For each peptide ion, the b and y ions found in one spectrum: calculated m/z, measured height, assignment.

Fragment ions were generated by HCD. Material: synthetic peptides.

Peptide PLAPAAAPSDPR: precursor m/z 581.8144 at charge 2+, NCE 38
175.119 : 19 "y_1+";
211.144 : 30 "b_2+";
272.172 : 100 "y_2+";
282.181 : 15 "b_3+";
441.227 : 2 "y_9++";
474.231 : 2 "y_4+";
571.283 : 8 "y_5+";
642.321 : 6 "y_6+";
713.358 : 3 "y_7+";
784.395 : 5 "y_8+";
881.448 : 15 "y_9+";
952.485 : 5 "y_10+";
1065.569 : 2 "y_11+"

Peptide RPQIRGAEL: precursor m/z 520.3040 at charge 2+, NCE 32
132.102 : 20 "y_1+";
254.161 : 8 "b_2+";
326.206 : 32 "b_5++";
354.717 : 7 "b_6++";
382.220 : 7 "b_3+";
390.235 : 6 "b_7++";
442.253 : 26 "y_8++";
454.757 : 75 "b_8++";
495.304 : 10 "b_4+";
658.388 : 8 "y_6+";
786.447 : 12 "y_7+";
883.500 : 100 "y_8+"

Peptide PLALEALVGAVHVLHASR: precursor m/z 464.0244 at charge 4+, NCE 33
175.119 : 4 "y_1+";
211.144 : 7 "b_2+";
235.627 : 2 "y_4++";
262.151 : 3 "y_2+";
282.181 : 18 "b_3+";
330.526 : 2 "y_9+++";
333.188 : 7 "y_3+";
341.703 : 2 "y_6++";
349.533 : 6 "y_10+++";
382.556 : 6 "y_11+++";
395.265 : 9 "b_4+";
410.233 : 42 "y_7++";
459.767 : 13 "y_8++";
470.247 : 16 "y_4+";
495.286 : 9 "y_9++";
523.796 : 100 "y_10++";
524.308 : 65 "b_5+";
573.331 : 43 "y_11++";
583.331 : 35 "y_5+";
595.345 : 51 "b_6+";
629.873 : 5 "y_12++";
665.391 : 4 "y_13++";
682.399 : 28 "y_6+";
708.429 : 15 "b_7+";
729.912 : 3 "y_14++";
819.458 : 18 "y_7+";
1046.585 : 2 "y_10+"

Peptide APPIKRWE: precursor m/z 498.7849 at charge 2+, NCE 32
148.060 : 2 "y_1+";
169.097 : 17 "b_2+";
266.150 : 2 "b_3+";
334.140 : 1 "y_2+";
366.214 : 1 "y_5++";
379.234 : 1 "b_4+";
414.740 : 21 "y_6++";
425.258 : 1 "b_7++";
463.266 : 60 "y_7++";
490.241 : 2 "y_3+";
618.336 : 8 "y_4+";
731.420 : 8 "y_5+";
828.473 : 100 "y_6+";
925.525 : 2 "y_7+"

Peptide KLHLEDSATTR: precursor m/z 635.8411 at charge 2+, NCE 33
175.119 : 8 "y_1+";
242.186 : 5 "b_2+";
379.245 : 10 "b_3+";
448.251 : 2 "y_4+";
492.329 : 6 "b_4+";
515.252 : 100 "y_9++";
535.283 : 21 "y_5+";
571.794 : 14 "y_10++";
621.372 : 2 "b_5+";
650.310 : 18 "y_6+";
779.353 : 48 "y_7+";
892.437 : 62 "y_8+";
995.516 : 2 "b_9+";
1029.496 : 25 "y_9+";
1142.580 : 10 "y_10+"